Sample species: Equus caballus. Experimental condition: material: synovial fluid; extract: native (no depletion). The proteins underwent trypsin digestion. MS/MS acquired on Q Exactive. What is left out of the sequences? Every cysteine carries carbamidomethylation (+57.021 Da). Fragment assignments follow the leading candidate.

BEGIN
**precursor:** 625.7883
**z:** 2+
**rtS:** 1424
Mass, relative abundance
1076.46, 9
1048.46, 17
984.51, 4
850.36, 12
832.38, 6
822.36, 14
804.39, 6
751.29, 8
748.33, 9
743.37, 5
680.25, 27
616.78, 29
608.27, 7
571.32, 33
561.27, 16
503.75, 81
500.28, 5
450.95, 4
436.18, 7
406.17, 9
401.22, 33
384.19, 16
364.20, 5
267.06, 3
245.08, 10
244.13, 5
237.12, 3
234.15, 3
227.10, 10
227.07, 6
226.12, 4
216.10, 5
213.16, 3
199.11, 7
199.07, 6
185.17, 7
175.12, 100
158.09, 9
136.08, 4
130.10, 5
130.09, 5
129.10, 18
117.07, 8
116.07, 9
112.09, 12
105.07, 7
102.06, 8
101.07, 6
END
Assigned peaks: 175.12 [y1 +R], 401.22 [y3 +PE], 500.28 [y4 +V], 571.32 [y5 +A], 743.37 [y7 +GD], 984.51 [y9 +LQ], 267.06 [b2 +E[+21.9819]D], 680.25 [b6], 751.29 [b7 +A], 850.36 [b8 +V], 1076.46 [b10 +PE], 158.09 [y1-NH3], 384.19 [y3-NH3], 822.36 [a8], 1048.46 [a10], 616.78 [prec-H2O 2+], 199.11 [internal PE-CO], 227.10 [internal PE], 101.07 [imm Q], 102.06 [imm E], 112.09 [imm R-NH3]
What it could be:
1) EDLQGDAVPER and a sodium ion in place of a proton (+21.982 Da), position not fixed by the fragments (good, 90%)